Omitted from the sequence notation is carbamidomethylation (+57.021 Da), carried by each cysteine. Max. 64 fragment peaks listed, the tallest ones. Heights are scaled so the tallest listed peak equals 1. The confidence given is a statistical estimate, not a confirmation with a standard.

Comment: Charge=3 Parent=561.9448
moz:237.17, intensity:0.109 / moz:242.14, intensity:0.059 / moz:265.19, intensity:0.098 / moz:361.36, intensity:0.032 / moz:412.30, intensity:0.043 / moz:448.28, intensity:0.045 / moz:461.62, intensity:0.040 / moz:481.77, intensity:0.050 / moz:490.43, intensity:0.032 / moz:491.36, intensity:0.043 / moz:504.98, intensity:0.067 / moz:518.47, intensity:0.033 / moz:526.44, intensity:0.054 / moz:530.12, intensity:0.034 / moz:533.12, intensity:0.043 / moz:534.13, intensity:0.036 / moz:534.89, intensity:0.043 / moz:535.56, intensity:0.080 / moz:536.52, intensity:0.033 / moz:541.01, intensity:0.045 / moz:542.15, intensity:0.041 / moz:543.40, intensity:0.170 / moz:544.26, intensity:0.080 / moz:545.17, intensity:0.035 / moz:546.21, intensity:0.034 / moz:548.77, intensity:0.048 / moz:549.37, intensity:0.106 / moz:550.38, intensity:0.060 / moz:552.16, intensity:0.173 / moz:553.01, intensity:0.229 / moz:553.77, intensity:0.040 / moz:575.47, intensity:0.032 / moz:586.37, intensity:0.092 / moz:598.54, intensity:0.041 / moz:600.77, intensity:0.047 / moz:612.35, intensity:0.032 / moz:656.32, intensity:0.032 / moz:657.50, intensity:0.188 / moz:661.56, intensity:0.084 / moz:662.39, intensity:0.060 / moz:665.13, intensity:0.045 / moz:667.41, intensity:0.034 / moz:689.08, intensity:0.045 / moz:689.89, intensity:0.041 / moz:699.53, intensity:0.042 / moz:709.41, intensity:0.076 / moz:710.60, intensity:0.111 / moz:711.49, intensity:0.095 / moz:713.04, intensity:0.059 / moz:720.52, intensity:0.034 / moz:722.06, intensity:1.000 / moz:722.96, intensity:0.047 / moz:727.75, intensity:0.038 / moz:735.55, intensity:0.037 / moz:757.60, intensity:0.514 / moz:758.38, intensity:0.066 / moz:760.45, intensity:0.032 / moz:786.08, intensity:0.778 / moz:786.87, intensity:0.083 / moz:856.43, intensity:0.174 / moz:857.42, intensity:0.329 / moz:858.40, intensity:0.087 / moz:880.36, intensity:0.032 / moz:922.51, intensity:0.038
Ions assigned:
y8^2+ 543.40
y9^2+ 600.77
y10^2+ 657.50
y11^2+ 722.06
y12^2+ 757.60
y13^2+ 786.08
b3 242.14
b8 856.43
Likeliest peptide: LGAEIDEQYENFKK, 0.99
Calculated monoisotopic mass: 1682.8152 Da
Bonds covered: 7 of 13
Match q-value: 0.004
Measured neutral mass: 1682.813 Da
Stretches of unproven order: E7-Q8, Y9-K14

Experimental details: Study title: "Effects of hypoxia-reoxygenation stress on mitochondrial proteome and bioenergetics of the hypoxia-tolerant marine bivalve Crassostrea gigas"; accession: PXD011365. Material from Magallana gigas was analysed. Sample conditions: material: gill mitochondria; extract: phosphoprotein-enriched mitochondrial proteins. Cleavage enzyme: trypsin. Expect fragment mass errors of up to 0.5 m/z.